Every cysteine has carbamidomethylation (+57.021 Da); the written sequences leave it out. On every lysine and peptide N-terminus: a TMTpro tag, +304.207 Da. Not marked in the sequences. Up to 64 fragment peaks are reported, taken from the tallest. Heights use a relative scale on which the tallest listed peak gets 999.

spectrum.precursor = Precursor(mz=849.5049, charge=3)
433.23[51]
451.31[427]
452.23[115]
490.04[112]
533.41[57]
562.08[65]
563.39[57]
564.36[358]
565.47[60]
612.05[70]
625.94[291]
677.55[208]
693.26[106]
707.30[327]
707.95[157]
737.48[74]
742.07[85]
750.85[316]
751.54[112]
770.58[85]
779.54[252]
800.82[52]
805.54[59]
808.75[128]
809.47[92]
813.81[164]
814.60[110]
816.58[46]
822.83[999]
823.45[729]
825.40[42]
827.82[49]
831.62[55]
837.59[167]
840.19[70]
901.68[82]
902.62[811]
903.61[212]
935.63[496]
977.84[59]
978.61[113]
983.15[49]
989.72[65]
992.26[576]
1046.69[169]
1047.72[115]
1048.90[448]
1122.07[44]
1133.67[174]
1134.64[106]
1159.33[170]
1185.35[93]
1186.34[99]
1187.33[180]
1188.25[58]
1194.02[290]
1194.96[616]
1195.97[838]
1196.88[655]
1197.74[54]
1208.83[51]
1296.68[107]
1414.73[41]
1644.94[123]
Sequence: KQISGQYSGSPQLLK
Confidence: almost certain
PTMs: only the fixed ones | Elemental formula: C96[13C]21H195N23[15N]6O32 | Calculated monoisotopic mass: 2545.5050 Da | Matched intensity: 57% | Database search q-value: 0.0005 | Neutral mass: 2545.493 Da
Peaks accounted for:
451.31	y1
452.23	y1 isotope
490.04	b3^2+
533.41	b4^2+
562.08	b5^2+
564.36	y2
565.47	y2 isotope
625.94	b6^2+
677.55	y3
707.30	b7^2+
737.48	b1
750.85	b8^2+
770.58	b9-18^2+
779.54	b9^2+
805.54	y4
822.83	b10^2+
837.59	a2
902.62	y5
903.61	y5 isotope
935.63	b12^2+
978.61	b3
983.15	b13-18^2+
989.72	y6
992.26	b13^2+
1046.69	y7
1048.90	b14^2+
1133.67	y8
1134.64	y8 isotope
1296.68	y9
1644.94	b10

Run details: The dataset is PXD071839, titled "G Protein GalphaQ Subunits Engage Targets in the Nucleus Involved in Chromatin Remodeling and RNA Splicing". Sample origin: Homo sapiens. Sample conditions: strain: HEK293A; material: cells; extract: streptavidin pulldown of biotinylated proteins; multiplexed conditions: Galphaq(Q209L)-TurboID, Galphaq(wild type)-TurboID, TurboID-CaaX control. Proteins were subjected to digestion with trypsin. Fragmentation: CID; instrument: Orbitrap Fusion. The fragment scans are low resolution (about ±0.5 m/z).